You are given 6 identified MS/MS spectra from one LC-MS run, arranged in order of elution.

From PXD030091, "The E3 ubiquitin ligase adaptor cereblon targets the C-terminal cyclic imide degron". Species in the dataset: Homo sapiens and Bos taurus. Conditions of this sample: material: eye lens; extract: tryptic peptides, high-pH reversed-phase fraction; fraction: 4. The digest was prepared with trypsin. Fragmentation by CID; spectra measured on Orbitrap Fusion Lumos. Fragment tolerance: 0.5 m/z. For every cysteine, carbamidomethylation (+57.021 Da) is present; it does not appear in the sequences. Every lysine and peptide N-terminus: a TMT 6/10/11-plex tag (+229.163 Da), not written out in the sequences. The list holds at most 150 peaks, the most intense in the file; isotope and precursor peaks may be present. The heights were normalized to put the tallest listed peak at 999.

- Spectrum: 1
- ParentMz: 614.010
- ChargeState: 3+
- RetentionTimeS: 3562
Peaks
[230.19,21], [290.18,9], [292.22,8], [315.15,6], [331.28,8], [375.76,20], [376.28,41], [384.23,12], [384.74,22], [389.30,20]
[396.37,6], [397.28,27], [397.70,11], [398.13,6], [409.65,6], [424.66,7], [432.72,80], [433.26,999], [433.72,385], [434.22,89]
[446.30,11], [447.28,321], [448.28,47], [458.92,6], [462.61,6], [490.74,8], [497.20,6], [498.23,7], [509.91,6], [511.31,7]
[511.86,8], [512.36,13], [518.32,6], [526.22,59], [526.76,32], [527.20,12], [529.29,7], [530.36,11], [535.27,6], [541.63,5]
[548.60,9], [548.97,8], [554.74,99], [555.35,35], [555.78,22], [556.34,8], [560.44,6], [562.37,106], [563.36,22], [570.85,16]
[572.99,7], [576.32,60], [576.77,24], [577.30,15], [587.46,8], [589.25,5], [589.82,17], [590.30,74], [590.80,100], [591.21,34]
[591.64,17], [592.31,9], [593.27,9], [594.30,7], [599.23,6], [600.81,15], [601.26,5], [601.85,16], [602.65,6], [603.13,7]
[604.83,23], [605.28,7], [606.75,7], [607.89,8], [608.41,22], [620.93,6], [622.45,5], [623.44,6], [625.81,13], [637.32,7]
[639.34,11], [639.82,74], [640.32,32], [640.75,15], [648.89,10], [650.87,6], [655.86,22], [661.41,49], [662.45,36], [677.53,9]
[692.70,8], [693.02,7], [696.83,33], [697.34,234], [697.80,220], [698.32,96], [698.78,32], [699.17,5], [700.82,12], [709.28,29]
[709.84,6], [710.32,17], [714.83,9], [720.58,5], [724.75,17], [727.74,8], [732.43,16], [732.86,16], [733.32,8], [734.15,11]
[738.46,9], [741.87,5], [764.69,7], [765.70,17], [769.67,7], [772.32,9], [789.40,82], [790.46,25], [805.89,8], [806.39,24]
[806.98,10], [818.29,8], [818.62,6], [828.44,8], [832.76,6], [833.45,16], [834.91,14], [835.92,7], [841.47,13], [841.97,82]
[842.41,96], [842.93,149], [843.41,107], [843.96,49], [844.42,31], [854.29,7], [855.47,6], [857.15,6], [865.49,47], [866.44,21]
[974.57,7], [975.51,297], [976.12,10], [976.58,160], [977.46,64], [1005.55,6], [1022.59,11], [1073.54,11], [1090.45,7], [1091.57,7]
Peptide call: FWTLCGNALTAK
Chance of being right: 90%
Modifications: only the fixed ones | Elemental formula: C79[13C]8H136N18[15N]2O21S | Share of listed intensity explained: 15%
Annotated peaks: y1+ at 376.28, y2+ at 447.28, y4+ at 661.41, b7++ at 554.74, b8++ at 590.30, b10++ at 697.34, y2+ M+1 at 448.28

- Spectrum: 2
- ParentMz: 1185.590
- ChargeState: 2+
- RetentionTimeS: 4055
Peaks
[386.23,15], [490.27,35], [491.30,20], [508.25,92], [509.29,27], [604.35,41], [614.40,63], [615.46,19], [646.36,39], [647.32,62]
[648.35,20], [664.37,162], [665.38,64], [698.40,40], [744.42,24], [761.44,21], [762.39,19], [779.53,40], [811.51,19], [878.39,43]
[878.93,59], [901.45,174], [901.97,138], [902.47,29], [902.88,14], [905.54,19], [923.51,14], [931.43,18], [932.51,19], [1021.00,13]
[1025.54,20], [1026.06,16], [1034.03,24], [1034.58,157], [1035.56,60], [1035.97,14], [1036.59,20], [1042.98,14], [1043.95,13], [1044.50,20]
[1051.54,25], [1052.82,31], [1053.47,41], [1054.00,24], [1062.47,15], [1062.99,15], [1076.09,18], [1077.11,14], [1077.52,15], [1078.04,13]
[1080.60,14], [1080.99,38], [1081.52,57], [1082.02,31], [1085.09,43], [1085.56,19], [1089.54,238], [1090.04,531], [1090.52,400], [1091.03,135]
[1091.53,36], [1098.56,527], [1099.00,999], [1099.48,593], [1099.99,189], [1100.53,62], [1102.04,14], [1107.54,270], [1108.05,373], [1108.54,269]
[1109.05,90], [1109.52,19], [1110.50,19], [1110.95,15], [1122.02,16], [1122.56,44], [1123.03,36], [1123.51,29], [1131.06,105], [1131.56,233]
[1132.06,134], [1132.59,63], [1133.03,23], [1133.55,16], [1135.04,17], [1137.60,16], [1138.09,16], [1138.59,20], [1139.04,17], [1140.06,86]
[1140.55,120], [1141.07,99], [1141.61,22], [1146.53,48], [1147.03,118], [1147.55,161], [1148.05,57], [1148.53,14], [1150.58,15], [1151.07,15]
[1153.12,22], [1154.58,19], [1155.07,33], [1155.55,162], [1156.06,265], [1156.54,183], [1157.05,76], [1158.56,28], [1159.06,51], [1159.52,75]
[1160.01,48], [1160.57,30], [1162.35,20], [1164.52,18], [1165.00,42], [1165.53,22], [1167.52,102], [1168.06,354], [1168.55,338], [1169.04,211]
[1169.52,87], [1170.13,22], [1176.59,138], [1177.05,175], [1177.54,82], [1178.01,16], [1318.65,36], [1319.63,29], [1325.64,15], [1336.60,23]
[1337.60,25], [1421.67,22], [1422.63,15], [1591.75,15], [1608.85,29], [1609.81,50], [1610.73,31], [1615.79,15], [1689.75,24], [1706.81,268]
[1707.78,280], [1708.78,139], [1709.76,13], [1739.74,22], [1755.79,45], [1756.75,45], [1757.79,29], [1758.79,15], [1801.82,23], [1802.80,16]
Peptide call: RVEFSGECLNLGDRGFER
Chance of being right: 99%
Modifications: only the fixed ones | Elemental formula: C98[13C]4H161N30[15N]O32S | Share of listed intensity explained: 23%
Annotated peaks: y4+ at 508.25, y5+ at 664.37, y6+ at 779.53, y11+ at 1336.60, y14+ at 1609.81, y15++ at 878.93, b3+ at 614.40, b7+ at 1034.58, b10+ at 1421.67, b13+ at 1706.81, b17++ at 1099.00, y4-H2O+ at 490.27, y5-H2O+ at 646.36, y5-NH3+ at 647.32, y10-H2O+ at 1158.56, y10-NH3+ at 1159.52, y11-H2O+ at 1318.65, y15-NH3+ at 1739.74, b4-NH3+ at 744.42, b13-NH3+ at 1689.75, y4+ M+1 at 509.29, b3+ M+1 at 615.46, y5-NH3+ M+1 at 648.35, y5+ M+1 at 665.38, b7+ M+1 at 1035.56, b10+ M+1 at 1422.63, y14+ M+1 at 1610.73, b13+ M+1 at 1707.78

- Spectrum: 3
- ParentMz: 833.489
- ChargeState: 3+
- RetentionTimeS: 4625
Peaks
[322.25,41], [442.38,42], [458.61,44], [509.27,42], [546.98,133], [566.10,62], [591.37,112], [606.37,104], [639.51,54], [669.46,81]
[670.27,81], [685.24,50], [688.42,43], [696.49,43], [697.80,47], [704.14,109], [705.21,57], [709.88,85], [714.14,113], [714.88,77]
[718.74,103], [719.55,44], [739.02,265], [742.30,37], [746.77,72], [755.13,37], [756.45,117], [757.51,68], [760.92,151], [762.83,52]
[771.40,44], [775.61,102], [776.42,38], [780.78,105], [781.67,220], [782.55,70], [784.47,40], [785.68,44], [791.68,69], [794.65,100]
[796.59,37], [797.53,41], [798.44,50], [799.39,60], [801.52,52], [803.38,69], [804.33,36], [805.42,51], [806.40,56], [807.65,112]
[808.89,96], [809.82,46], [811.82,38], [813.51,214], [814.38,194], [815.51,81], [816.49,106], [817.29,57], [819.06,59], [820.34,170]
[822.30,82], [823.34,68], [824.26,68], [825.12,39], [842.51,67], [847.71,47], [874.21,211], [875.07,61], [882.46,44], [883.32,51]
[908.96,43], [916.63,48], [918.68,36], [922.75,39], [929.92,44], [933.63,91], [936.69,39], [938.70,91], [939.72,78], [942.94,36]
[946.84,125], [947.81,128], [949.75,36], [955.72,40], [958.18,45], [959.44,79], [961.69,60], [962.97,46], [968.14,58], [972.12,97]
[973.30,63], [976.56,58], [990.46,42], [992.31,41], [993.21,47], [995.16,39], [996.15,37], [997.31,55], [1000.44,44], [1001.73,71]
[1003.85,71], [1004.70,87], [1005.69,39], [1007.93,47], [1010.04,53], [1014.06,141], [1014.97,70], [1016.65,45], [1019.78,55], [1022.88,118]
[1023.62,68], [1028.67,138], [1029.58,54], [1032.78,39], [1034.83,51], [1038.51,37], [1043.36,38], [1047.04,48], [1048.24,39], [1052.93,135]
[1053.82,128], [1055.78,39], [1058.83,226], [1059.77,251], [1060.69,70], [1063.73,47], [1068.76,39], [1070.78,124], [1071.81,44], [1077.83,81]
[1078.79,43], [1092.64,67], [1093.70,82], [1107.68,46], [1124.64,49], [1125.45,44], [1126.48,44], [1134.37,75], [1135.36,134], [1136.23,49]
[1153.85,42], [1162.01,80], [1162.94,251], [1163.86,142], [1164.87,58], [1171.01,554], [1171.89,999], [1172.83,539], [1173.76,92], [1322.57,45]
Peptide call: ESKITIFEKENFIGR
Chance of being right: 90%
Modifications: only the fixed ones | Elemental formula: C106[13C]12H191N24[15N]3O31 | Share of listed intensity explained: 8%
Annotated peaks: y5+ at 606.37, y7+ at 1092.64, y7++ at 546.98, y14++ at 1070.78, b4+ at 916.63, b8++ at 704.14, b12++ at 1077.83, b14++ at 1162.94, a3+ or b14+++ at 775.61

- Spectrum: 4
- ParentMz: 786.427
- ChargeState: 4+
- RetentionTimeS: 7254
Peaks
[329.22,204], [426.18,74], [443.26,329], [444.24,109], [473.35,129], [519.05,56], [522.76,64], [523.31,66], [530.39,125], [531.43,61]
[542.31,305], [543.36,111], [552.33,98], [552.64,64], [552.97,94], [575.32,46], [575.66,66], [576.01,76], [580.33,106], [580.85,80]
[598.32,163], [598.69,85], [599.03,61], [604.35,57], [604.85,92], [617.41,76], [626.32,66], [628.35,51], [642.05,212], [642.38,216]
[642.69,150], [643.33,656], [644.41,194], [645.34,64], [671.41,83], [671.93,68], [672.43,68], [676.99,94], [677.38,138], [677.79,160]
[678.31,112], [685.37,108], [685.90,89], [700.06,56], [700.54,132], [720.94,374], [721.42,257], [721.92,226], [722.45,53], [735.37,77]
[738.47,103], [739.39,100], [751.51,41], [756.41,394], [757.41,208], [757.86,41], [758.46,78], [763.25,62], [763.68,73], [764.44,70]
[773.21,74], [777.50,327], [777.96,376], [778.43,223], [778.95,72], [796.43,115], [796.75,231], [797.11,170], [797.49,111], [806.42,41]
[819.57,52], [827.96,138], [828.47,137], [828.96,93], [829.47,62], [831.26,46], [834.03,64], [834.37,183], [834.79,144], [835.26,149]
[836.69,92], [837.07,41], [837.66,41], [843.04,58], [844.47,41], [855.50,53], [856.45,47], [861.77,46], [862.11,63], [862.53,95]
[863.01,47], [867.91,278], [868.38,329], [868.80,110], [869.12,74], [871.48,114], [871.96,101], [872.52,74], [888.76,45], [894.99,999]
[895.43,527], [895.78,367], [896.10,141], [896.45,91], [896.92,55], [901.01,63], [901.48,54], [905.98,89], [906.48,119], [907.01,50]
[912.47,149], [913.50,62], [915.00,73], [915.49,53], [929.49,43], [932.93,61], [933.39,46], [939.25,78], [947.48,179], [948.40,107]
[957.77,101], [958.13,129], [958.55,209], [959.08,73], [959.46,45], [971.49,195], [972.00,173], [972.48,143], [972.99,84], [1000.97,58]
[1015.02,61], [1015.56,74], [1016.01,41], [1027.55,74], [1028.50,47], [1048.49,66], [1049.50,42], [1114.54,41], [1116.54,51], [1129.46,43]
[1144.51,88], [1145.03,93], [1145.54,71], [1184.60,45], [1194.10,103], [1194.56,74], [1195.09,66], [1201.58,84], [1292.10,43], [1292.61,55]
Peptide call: YRIPADVDPLAITSSLSSDGVLTVNGPR
Chance of being right: 99%
Modifications: only the fixed ones | Elemental formula: C135[13C]4H229N36[15N]O45 | Share of listed intensity explained: 25%
Annotated peaks: y3+ at 329.22, y4+ at 443.26, y5+ at 542.31, y6+ at 643.33, y7+ at 756.41, y8+ at 855.50, y9+ at 912.47, y11+ at 1114.54, y12+ at 1201.58, b6++ at 473.35, b8++ at 580.33, b10++ at 685.37, b11++ at 720.94, b12++ at 777.50, b13++ at 827.96, b14++ at 871.48, b15++ at 915.00, b16++ at 971.49, b21++ at 1194.10, y4-NH3+ at 426.18, y6-NH3+ at 626.32, y7-H2O+ at 738.47, y4+ M+1 at 444.24, y5+ M+1 at 543.36, y7+ M+1 at 757.41, y9+ M+1 at 913.50

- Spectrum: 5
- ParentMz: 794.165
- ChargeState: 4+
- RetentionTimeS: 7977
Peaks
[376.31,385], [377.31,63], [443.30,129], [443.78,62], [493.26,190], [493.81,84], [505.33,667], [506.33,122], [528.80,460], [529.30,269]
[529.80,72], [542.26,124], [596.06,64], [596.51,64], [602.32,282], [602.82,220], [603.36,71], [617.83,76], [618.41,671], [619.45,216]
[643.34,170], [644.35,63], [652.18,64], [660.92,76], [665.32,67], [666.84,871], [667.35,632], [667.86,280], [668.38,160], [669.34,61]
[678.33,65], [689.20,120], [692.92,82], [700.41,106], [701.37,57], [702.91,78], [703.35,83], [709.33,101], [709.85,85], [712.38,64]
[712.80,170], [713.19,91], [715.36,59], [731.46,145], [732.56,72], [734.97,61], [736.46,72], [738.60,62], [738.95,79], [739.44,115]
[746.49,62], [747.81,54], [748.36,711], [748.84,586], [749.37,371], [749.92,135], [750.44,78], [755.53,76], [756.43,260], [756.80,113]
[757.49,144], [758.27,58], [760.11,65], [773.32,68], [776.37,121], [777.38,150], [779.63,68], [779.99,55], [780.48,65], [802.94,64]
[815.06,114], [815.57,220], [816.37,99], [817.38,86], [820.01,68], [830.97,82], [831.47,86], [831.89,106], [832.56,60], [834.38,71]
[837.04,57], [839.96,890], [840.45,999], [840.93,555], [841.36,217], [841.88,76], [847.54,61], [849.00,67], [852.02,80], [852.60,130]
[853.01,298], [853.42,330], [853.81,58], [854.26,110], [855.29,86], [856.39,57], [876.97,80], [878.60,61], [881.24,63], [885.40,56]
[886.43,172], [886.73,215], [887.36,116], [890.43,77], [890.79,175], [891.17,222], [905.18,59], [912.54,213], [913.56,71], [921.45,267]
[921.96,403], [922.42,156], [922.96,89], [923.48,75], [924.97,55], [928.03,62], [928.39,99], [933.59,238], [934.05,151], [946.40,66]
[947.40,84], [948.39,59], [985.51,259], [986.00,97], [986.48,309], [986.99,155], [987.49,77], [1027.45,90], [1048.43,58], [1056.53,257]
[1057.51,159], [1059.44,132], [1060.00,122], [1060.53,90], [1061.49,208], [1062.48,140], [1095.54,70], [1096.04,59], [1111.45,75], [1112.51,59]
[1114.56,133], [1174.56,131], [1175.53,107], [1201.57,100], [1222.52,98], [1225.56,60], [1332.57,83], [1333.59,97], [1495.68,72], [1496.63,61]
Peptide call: VENGAWVAFEYPDFQGQQFILEK
Chance of being right: 99%
Modifications: only the fixed ones | Elemental formula: C144[13C]8H219N31[15N]2O41 | Share of listed intensity explained: 32%
Annotated peaks: y1+ at 376.31, y2+ at 505.33, y3+ at 618.41, y4+ at 731.46, y5+ at 878.60, y12++ at 840.45, y13++ at 921.96, y14++ at 986.48, y15++ at 1060.00, b5+ at 700.41, b6+ at 886.43, b7+ at 985.51, b8+ at 1056.53, b8++ at 528.80, b10++ at 666.84, b11+ at 1495.68, b11++ at 748.36, b14++ at 928.03, y1+ M+1 at 377.31, y2+ M+1 at 506.33, y3+ M+1 at 619.45, b5+ M+1 at 701.37, y4+ M+1 at 732.56, b8+ M+1 at 1057.51, b11+ M+1 at 1496.63

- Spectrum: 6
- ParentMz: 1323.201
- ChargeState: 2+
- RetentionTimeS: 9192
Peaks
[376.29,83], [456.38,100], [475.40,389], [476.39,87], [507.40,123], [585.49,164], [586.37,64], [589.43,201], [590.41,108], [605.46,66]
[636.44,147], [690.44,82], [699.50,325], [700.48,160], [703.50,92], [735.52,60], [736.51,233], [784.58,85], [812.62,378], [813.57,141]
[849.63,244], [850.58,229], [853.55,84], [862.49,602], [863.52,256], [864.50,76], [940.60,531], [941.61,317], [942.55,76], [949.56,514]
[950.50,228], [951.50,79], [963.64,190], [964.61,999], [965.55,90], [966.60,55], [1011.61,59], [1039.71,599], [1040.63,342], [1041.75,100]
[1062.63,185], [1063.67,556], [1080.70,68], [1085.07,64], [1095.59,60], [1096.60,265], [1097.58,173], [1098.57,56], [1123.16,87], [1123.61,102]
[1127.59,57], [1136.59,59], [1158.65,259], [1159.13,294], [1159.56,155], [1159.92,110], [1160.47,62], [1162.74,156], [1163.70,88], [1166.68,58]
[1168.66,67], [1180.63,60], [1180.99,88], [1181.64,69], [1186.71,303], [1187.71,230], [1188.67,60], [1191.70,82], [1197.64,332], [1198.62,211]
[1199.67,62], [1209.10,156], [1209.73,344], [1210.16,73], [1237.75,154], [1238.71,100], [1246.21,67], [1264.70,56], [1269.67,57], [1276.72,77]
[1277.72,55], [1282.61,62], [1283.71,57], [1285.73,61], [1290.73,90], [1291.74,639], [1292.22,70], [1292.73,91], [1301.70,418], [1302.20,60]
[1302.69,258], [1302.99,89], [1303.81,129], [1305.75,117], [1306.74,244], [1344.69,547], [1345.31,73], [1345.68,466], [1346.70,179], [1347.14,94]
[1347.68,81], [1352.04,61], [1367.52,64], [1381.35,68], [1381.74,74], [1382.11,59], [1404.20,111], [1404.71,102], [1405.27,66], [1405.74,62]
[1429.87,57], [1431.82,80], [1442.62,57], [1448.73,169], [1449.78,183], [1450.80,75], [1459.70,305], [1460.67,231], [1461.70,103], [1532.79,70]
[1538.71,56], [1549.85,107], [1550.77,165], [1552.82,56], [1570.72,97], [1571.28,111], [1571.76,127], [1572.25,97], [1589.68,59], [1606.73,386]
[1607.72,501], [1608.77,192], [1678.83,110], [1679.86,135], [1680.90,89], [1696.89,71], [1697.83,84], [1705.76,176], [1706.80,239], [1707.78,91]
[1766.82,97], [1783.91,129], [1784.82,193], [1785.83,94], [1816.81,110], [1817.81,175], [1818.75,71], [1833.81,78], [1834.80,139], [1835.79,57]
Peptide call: ILENIQVFDFTFSPEEMK
Chance of being right: 99%
Modifications: only the fixed ones | Elemental formula: C117[13C]8H191N23[15N]2O35S | Share of listed intensity explained: 43%
Annotated peaks: y1+ at 376.29, y2+ at 507.40, y3+ at 636.44, y5+ at 862.49, y6+ at 949.56, y7+ at 1096.60, y8+ at 1197.64, y9+ at 1344.69, y10+ at 1459.70, y11+ at 1606.73, y12+ at 1705.76, y12++ at 853.55, y16++ at 1095.59, b2+ at 456.38, b3+ at 585.49, b4+ at 699.50, b5+ at 812.62, b6+ at 940.60, b7+ at 1039.71, b8+ at 1186.71, b9+ at 1301.70, b10+ at 1448.73, b11+ at 1549.85, b12+ at 1696.89, b13+ at 1783.91, y8-NH3+ at 1180.63, y10-NH3+ at 1442.62, y11-NH3+ at 1589.68, b8-H2O+ at 1168.66, b10-NH3+ at 1431.82, b11-NH3+ at 1532.79, b12-NH3+ at 1679.86, a5+ at 784.58, a7+ at 1011.61, a8+ at 1158.65, b3+ M+1 at 586.37, b4+ M+1 at 700.48, b5+ M+1 at 813.57, y5+ M+1 at 863.52, b6+ M+1 at 941.61, y6+ M+1 at 950.50, b7+ M+1 at 1040.63, y7+ M+1 at 1097.58, b8+ M+1 at 1187.71, y8+ M+1 at 1198.62, b10+ M+1 at 1449.78, y10+ M+1 at 1460.67, b12-NH3+ M+1 at 1680.90, b12+ M+1 at 1697.83